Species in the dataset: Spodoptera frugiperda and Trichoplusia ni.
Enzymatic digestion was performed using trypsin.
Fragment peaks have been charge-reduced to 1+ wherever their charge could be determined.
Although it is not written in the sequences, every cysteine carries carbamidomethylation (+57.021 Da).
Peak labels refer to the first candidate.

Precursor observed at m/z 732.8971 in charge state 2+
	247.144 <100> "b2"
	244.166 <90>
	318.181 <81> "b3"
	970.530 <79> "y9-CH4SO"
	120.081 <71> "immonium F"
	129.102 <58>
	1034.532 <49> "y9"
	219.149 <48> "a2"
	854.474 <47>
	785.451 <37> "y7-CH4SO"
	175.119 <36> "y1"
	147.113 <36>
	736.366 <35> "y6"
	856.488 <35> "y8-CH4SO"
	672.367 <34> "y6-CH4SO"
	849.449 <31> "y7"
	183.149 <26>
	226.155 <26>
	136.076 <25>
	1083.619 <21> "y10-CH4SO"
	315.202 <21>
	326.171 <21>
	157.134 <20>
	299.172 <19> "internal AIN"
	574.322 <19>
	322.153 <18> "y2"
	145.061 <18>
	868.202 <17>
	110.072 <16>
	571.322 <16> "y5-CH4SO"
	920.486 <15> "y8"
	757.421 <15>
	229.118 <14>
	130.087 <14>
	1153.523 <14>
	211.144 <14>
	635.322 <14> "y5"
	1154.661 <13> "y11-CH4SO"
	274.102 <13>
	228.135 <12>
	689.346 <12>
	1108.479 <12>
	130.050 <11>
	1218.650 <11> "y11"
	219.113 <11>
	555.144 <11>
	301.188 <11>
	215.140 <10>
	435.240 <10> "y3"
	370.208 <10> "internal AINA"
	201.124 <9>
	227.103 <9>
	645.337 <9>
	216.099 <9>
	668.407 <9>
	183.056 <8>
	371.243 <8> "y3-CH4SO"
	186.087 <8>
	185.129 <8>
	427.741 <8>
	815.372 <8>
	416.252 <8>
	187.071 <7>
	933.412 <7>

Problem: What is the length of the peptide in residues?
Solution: It contains 13 residues.

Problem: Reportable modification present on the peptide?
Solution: Affirmative: oxidation on M12.

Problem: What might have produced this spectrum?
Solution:
* VFAINALTAEIM(ox)R - 0.99

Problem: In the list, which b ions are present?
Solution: b2 and b3.

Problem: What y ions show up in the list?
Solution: y1, y2, y3, y5, y6, y7, y8, y9 and y11.

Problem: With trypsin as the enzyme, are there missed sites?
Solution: No missed sites.

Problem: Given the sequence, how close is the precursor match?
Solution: Referenced to the computed m/z of 732.8976, the error is -0.7 ppm.